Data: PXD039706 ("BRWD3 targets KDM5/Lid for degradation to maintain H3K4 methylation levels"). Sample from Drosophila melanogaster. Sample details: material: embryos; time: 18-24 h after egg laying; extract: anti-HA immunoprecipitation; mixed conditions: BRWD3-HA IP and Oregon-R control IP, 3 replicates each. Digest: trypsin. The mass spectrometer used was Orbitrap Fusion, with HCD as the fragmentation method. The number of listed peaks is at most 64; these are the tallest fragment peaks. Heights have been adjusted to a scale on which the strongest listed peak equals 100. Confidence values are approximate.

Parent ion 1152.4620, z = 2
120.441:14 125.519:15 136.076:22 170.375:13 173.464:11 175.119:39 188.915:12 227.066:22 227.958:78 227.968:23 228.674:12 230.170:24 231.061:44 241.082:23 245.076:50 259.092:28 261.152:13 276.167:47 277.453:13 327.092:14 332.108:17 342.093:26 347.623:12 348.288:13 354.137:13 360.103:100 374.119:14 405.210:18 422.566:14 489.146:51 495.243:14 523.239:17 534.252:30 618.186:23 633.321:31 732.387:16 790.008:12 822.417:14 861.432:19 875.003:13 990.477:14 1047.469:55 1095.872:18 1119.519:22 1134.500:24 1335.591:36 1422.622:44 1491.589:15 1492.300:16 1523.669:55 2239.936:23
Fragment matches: 175.119 (y1 +R) | 276.167 (y2 +T) | 405.210 (y3 +E) | 534.252 (y4 +E) | 633.321 (y5 +V) | 732.387 (y6 +V) | 861.432 (y7 +E) | 990.477 (y8 +E) | 1119.519 (y9 +E) | 1335.591 (y11 +SE) | 1422.622 (y12 +S) | 1523.669 (y13 +T) | 245.076 (b2 +(ac)-SD) | 360.103 (b3 +D) | 489.146 (b4 +E) | 618.186 (b5 +E) | 227.066 (b2-H2O) | 342.093 (b3-H2O) | 332.108 (a3) | 231.061 (internal DD) | 241.082 (internal EE-H2O) | 259.092 (internal EE) | 374.119 (internal DEE) | 136.076 (immonium Y)
Leading candidate: (ac)-SDDEEYTSSEEEEVVEETR
Confidence: 99%
Formula: C92H138N22O47
Precursor mass error: +0.4 ppm
Share of listed intensity explained: 61%
Bonds covered: 16 of 18
Neutral mass: 2302.909 Da
Order not fixed by the main ion series: S1-D2, S9-E10